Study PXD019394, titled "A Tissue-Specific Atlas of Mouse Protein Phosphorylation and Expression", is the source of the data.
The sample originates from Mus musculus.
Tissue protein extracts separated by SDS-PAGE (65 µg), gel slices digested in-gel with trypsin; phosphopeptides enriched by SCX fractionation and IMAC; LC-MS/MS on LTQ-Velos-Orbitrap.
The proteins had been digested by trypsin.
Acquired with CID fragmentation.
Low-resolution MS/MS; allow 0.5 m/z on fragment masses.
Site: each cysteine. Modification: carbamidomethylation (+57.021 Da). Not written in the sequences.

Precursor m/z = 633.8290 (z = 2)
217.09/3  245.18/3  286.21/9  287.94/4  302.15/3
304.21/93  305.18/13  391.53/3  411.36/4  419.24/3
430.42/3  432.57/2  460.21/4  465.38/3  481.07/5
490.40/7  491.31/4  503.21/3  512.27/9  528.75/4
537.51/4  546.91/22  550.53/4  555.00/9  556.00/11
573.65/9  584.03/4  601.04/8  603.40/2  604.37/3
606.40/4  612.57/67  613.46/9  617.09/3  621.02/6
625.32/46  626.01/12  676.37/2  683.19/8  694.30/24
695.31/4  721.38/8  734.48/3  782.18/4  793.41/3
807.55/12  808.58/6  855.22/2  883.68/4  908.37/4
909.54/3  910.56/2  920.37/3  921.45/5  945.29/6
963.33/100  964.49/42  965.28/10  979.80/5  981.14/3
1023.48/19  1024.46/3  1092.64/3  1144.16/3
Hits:
#1 [+43.0058]-MLATLFKDER (0.75)
#2 anything else (0.25)
Precursor neutral mass: 1265.643 Da
Peak annotations: 304.21 is y2, 419.24 is y3, 694.30 is y5, 807.55 is y6, 908.37 is y7, 490.40 is y8++, 460.21 is b4, 963.33 is b8, 286.21 is y2-H2O, 676.37 is y5-H2O, 546.91 is y9++ or b9++, 695.31 is y5 M+1, 808.58 is y6 M+1, 964.49 is b8 M+1